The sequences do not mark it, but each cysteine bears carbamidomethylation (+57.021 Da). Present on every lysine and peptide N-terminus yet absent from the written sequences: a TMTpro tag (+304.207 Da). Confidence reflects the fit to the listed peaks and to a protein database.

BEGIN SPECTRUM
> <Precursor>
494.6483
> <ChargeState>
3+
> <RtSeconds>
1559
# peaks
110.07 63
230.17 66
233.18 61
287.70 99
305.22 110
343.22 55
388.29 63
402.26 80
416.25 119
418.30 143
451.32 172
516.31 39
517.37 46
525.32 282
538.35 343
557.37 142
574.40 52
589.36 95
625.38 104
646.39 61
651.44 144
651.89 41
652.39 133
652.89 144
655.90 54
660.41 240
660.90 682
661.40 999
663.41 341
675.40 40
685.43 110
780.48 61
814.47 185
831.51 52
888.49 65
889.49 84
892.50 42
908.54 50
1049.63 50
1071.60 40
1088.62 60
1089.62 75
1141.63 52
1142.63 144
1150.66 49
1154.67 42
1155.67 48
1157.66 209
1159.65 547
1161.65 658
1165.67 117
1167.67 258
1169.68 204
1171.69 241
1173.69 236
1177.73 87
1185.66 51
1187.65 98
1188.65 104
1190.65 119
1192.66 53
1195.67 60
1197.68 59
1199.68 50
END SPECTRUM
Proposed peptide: LRQELSK
ID confidence: 50%
Close rivals: IRQELSK (confidence 45%)
The sequence fits with Ile and with Leu.
Precursor neutral mass: 1480.923 Da
What each peak is, taking the likeliest candidate:
287.70	b2^2+
305.22	intact tag
343.22	b3-NH3^2+
416.25	b4^2+
418.30	b1
451.32	y1
516.31	b6^2+
538.35	y2
557.37	b2-NH3
574.40	b2
651.44	y3
685.43	b3-NH3
780.48	y4
814.47	b4-NH3
831.51	b4
908.54	y5

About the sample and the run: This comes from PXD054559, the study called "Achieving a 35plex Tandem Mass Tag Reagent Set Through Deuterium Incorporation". Sample origin: Homo sapiens. Sample details: material: cells. The proteins were cleaved with trypsin. Ion dissociation was performed by HCD.